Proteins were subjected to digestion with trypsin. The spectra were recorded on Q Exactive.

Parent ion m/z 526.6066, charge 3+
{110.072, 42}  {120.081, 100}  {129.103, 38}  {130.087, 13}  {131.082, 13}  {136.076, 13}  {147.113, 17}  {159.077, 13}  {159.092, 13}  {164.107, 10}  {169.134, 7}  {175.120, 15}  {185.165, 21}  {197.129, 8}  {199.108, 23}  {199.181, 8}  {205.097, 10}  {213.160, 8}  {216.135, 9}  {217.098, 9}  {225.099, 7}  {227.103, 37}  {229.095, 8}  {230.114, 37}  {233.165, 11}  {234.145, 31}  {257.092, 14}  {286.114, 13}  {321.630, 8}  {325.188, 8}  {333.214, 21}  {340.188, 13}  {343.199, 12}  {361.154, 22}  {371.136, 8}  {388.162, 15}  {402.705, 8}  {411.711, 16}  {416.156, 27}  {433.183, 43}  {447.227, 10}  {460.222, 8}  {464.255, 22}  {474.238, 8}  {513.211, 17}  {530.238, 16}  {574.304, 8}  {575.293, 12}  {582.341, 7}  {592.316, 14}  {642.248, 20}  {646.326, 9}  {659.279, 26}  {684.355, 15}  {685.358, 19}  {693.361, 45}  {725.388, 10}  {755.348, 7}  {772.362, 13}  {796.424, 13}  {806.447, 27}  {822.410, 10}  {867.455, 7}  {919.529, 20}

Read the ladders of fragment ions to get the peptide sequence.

The uncharged mass of the precursor at m/z 526.6066 (3+) is 1576.798 Da.

We read the y series from the C-terminus, starting from water plus a proton (19.018):
y1 147.113: +128.095 = K
y2 234.145: +87.032 = S
y3 333.214: +99.069 = V
y4 464.255: +131.041 = M
y5 592.316: +128.061 = Q
y6 693.361: +101.045 = T
y7 806.447: +113.086 = L/I
y8 919.529: +113.082 = L/I
Remainder from the last y ion to MH+: 658.28 = a gap that this step does not resolve

b ladder as read from the N-terminus, with a proton (1.007) as the base:
b2 205.097: +204.090 = a gap that could be F + G
b? 433.183: +228.086 = a gap that could be M + P, or N + N
b? 530.238: +97.055 = P
b? 659.279: +129.041 = E
b? 772.362: +113.083 = L/I

Result: <gap 204.090><gap 228.086>PELLTQMVSK, incomplete where a mass is shown. Leu and Ile weigh the same, so both are written L.

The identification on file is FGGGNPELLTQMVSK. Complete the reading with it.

FG weighs 204.090, for the gap of 204.090.
GGN weighs 228.086, for the gap of 228.086.
The whole peptide comes to 1576.792 Da, against 1576.798 measured.

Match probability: 99%
Fragment matches:
120.081: imm(F)
693.361: y6
433.183: b5
129.103: y1-H2O
230.114: internal-TQ
227.103: internal-PE
234.145: y2
806.447: y7
416.156: b5-NH3
659.279: b7
199.108: internal-PE-CO
464.255: y4
361.154: internal-TQM
333.214: y3
642.248: b7-NH3
919.529: y8
147.113: y1
513.211: b6-NH3
530.238: b6
592.316: y5
340.188: internal-PEL
130.087: y1-NH3
286.114: internal-GGGN
772.362: b8
343.199: internal-LTQ
575.293: y5-NH3
447.227: y4-NH3
205.097: b2
216.135: y2-H2O
474.238: internal-LTQM
574.304: y5-H2O
325.188: internal-LTQ-H2O
229.095: internal-GGN
460.222: internal-TQMV